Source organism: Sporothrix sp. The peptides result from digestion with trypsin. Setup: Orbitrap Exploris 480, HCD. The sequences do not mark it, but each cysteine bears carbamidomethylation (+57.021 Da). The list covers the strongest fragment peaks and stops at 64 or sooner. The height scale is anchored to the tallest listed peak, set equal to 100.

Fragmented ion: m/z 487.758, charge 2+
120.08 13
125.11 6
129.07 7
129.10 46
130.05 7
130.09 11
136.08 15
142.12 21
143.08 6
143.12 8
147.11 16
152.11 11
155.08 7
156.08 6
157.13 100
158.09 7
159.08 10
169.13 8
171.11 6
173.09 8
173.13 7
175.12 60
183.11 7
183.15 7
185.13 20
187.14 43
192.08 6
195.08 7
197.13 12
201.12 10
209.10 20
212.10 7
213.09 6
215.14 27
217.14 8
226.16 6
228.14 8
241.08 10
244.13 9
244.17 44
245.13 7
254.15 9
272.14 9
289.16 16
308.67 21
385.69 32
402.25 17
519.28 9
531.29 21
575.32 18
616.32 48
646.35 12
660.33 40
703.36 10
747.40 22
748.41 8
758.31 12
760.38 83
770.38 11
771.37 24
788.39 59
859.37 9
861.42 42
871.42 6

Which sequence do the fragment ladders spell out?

In neutral form, the 2+ precursor at m/z 487.758 has a mass of 973.501 Da.

y series (read from the C-terminus; start 19.018, water plus a proton):
y1 175.12: +156.10 = R
y ion 519.28: +344.16 = a stretch that the mass alone does not identify
y ion 616.32: +97.04 = P
y ion 703.36: +87.04 = S
y ion 760.38: +57.02 = G
y ion 861.42: +101.04 = T
Going from the last y ion to the whole peptide (MH+): 113.09 = L/I

Result: LTGSP[gap 344.16]R, incomplete where a mass is shown. Each L may be isoleucine.

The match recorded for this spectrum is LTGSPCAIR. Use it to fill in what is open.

C(+57.02)AI weighs 344.152, for the gap of 344.16.
Its calculated mass is 973.502 Da, and the precursor gives 973.501.

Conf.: 0.99
Ion assignments: 760.38: y7, 175.12: y1, 616.32: y5, 244.17: a3, 187.14: a2, 861.42: y8, 215.14: b2, 308.67: y5++, 197.13: b2-H2O, 703.36: y6, 254.15: b3-H2O, 519.28: y4, 158.09: y1-NH3